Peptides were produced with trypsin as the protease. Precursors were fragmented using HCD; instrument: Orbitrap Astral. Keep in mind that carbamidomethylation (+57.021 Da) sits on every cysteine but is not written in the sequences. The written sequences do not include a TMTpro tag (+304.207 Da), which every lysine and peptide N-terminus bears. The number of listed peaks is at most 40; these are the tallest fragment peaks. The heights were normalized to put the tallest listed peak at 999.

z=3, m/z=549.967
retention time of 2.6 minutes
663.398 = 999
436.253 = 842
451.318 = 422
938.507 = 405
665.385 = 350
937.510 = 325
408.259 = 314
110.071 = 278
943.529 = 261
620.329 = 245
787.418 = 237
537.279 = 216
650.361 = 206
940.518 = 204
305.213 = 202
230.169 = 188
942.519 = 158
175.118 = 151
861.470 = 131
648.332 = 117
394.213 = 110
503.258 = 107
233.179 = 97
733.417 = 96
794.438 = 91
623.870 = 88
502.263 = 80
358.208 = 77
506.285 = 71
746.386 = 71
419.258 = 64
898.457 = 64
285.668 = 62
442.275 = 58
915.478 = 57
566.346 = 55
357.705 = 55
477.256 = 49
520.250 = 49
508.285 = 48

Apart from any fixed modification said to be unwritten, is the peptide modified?
The answer is no.

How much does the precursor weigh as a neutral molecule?
Subtract 1.00728 from the m/z and multiply the result by 3: 1646.879 Da.

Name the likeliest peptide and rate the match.
- NSNLQHINFTR: confident, 99%

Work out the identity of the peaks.
immonium H (110.071), b3 (620.329), y6 (787.418), y4 (537.279), y5 (650.361), cleaved tag (305.213), y1 (175.118), b5 (861.470), y6 2+ (394.213), b4 (733.417), b2 (506.285), b1 (419.258), y7-NH3 (898.457), y7 (915.478), y4-NH3 (520.250)

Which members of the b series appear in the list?
b1, b2, b3, b4 and b5.

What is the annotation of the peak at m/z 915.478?
The signal at m/z 915.478 corresponds to y7, namely the last 7 residues (QHINFTR), charge 1+.